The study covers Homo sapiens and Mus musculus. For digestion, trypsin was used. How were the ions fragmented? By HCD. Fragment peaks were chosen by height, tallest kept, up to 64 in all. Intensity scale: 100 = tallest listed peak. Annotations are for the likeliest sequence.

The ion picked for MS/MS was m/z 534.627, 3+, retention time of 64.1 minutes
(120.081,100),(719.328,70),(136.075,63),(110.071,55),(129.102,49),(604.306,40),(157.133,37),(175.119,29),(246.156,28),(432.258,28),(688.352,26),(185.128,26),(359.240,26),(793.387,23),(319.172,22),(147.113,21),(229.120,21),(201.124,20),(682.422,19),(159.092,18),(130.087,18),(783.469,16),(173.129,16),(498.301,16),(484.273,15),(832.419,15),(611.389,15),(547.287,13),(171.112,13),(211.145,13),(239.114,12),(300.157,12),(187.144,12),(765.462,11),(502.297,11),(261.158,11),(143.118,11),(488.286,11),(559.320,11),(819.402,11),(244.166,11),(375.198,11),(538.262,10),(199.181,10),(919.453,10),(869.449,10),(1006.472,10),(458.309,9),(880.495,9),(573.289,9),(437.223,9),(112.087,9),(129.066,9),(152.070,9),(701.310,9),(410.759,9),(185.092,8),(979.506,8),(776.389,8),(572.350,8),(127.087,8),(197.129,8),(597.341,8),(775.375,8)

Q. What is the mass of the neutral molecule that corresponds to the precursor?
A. Neutral mass = 3 × (m/z − 1.00728) = 1600.859 Da.

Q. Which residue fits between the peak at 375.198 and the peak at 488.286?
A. The difference is 113.088, which corresponds to leucine or isoleucine (L/I), residue mass 113.084.

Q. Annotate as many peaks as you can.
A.
147.113,y1 +K
261.158,y3 +GG
375.198,y4 +N
488.286,y5 +L
559.320,y6 +A
688.352,y7 +E
819.402,y8 +M
498.301,b4
611.389,b5 +L
682.422,b6 +A
783.469,b7 +T
129.102,y1-H2O
130.087,y1-NH3
765.462,b7-H2O
112.087,imm. R-NH3

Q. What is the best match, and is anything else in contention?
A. DRLLLATMEALNGGK (secure)
Likely co-fragmented peptide: LAVEALSSLDGDLSGR/3 at m/z 534.95, with y1 175.119, b2 185.128, y3 319.172, y4 432.258, b5 484.273, y6 604.306, y7 719.328, y8 832.419, y9 919.453